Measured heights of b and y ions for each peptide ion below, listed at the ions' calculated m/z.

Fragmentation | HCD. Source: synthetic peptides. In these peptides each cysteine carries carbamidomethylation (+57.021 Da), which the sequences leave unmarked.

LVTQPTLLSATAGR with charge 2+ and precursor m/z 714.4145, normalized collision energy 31
- (986.563 100.0) [y(10)]
- (175.119 53.9) [y(1)]
- (213.160 38.2) [b(2)]
- (675.378 21.2) [y(7)]
- (562.294 20.1) [y(6)]
- (1215.669 14.7) [y(12)]
- (889.510 14.1) [y(9)]
- (404.225 12.6) [y(4)]
- (493.785 10.8) [y(10)(2+)]
- (314.207 10.0) [b(3)]
- (788.462 9.3) [y(8)]
- (445.259 7.6) [y(9)(2+)]
- (1114.621 6.7) [y(11)]
- (442.266 6.0) [b(4)]
- (475.262 3.1) [y(5)]
- (303.178 2.4) [y(3)]
- (753.451 0.4) [b(7)]

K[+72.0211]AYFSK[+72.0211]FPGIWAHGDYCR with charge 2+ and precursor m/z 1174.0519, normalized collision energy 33
- (175.119 100.0) [y(1)]
- (739.835 79.7) [y(12)(2+)]
- (435.224 68.7) [b(3)]
- (272.160 67.2) [b(2)]

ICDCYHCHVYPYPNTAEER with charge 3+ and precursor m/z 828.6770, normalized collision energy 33
- (1076.501 100.0) [y(9)]
- (816.385 94.7) [y(7)]
- (573.699 44.1) [b(8)(2+)]
- (1239.564 38.4) [y(10)]
- (1146.391 20.1) [b(8)]
- (623.234 17.9) [b(9)(2+)]
- (408.696 15.3) [y(7)(2+)]
- (979.448 14.1) [y(8)]
- (1408.523 12.5) [b(10)]
- (175.119 12.4) [y(1)]
- (304.162 11.4) [y(2)]
- (274.122 10.3) [b(2)]
- (1245.460 9.8) [b(9)]
- (704.765 9.6) [b(10)(2+)]
- (1009.332 8.5) [b(7)]
- (719.332 8.3) [y(6)]
- (1105.955 8.1) [y(17)(2+)]
- (1338.632 6.7) [y(11)]
- (1185.970 6.6) [y(18)(2+)]
- (605.289 6.4) [y(5)]
- (1048.441 5.9) [y(16)(2+)]
- (1475.691 5.5) [y(12)]
- (490.228 4.9) [y(8)(2+)]
- (504.241 4.6) [y(4)]
- (849.302 4.5) [b(6)]
- (389.149 4.3) [b(3)]
- (620.286 4.2) [y(10)(2+)]
- (1635.722 3.4) [y(13)]
- (538.754 3.1) [y(9)(2+)]
- (886.894 2.3) [y(14)(2+)]

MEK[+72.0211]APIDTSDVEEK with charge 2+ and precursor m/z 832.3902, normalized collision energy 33
- (1132.537 100.0) [y(10)]
- (461.206 65.7) [b(3)]
- (1203.574 27.6) [y(11)]
- (922.400 16.6) [y(8)]
- (807.373 14.1) [y(7)]
- (532.244 13.5) [b(4)]
- (566.772 10.8) [y(10)(2+)]
- (504.266 10.7) [y(4)]
- (261.090 9.0) [b(2)]
- (276.155 7.7) [y(2)]
- (1035.484 5.5) [y(9)]
- (1403.690 5.5) [y(12)]
- (619.293 5.4) [y(5)]
- (706.325 5.2) [y(6)]
- (147.113 5.0) [y(1)]
- (429.207 4.4) [b(7)(2+)]
- (405.198 4.4) [y(3)]

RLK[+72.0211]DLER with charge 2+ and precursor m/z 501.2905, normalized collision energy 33
- (175.119 100.0) [y(1)]
- (585.336 93.9) [b(4)]
- (417.246 73.0) [y(3)]
- (827.462 44.0) [b(6)]
- (845.473 30.0) [y(6)]
- (698.420 26.1) [b(5)]
- (732.389 11.4) [y(5)]
- (470.309 7.5) [b(3)]
- (532.273 7.1) [y(4)]
- (293.171 3.6) [b(4)(2+)]
- (304.162 2.7) [y(2)]
- (270.192 2.5) [b(2)]

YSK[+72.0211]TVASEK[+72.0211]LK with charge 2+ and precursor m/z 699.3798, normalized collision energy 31
- (947.541 100.0) [y(8)]
- (747.425 79.6) [y(6)]
- (846.493 66.6) [y(7)]
- (676.388 52.9) [y(5)]
- (147.113 34.8) [y(1)]
- (574.332 34.5) [y(9)(2+)]
- (451.219 30.0) [b(3)]
- (260.197 21.0) [y(2)]
- (552.266 17.7) [b(4)]
- (460.313 15.0) [y(3)]
- (1147.657 14.3) [y(9)]
- (251.103 13.4) [b(2)]
- (651.335 12.0) [b(5)]
- (589.356 11.7) [y(4)]
- (1234.689 8.0) [y(10)]
- (722.372 4.1) [b(6)]

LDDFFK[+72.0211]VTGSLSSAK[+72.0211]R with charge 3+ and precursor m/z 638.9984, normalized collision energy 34
- (620.336 100.0) [y(5)]
- (175.119 58.8) [y(1)]
- (229.118 44.7) [b(2)]
- (877.474 38.4) [y(8)]
- (533.304 34.1) [y(4)]
- (548.271 33.4) [b(9)(2+)]
- (978.521 30.9) [y(9)]
- (733.420 23.1) [y(6)]
- (446.272 12.6) [y(3)]
- (344.145 12.0) [b(3)]
- (820.452 10.2) [y(7)]
- (838.398 10.0) [b(6)]
- (375.235 9.3) [y(2)]
- (1077.590 9.1) [y(10)]
- (638.282 8.4) [b(5)]
- (937.467 5.9) [b(7)]
- (491.214 5.5) [b(4)]
- (419.703 4.0) [b(6)(2+)]
- (469.237 2.6) [b(7)(2+)]
- (489.764 2.4) [y(9)(2+)]

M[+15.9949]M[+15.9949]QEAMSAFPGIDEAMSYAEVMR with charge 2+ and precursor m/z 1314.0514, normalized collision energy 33
- (1568.708 100.0) [y(14)]
- (1715.777 23.9) [y(15)]
- (295.078 18.0) [b(2)]
- (552.179 17.3) [b(4)]
- (1186.523 17.0) [y(10)]
- (623.216 15.4) [b(5)]
- (1873.846 13.8) [y(17)]
- (1057.480 12.4) [y(9)]
- (423.137 11.9) [b(3)]
- (175.119 11.2) [y(1)]
- (1301.550 10.3) [y(11)]
- (855.403 9.7) [y(7)]
- (1471.656 9.7) [y(13)]
- (1786.814 9.5) [y(16)]
- (605.308 7.6) [y(5)]
- (768.371 7.0) [y(6)]
- (405.228 6.5) [y(3)]
- (986.443 5.4) [y(8)]
- (534.270 4.3) [y(4)]
- (754.257 4.3) [b(6)]
- (306.159 3.4) [y(2)]
- (912.326 3.3) [b(8)]
- (1414.634 3.3) [y(12)]
- (784.858 1.3) [y(14)(2+)]

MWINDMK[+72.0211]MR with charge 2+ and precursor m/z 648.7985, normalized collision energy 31
- (318.127 100.0) [b(2)]
- (866.386 93.5) [y(6)]
- (979.470 60.6) [y(7)]
- (175.119 58.7) [y(1)]
- (637.316 40.0) [y(4)]
- (752.343 30.8) [y(5)]
- (506.276 15.1) [y(3)]
- (306.159 11.7) [y(2)]
- (431.211 9.4) [b(3)]
- (319.162 3.5) [y(4)(2+)]
- (583.278 1.3) [y(8)(2+)]
- (991.438 1.2) [b(7)]
- (1165.549 0.5) [y(8)]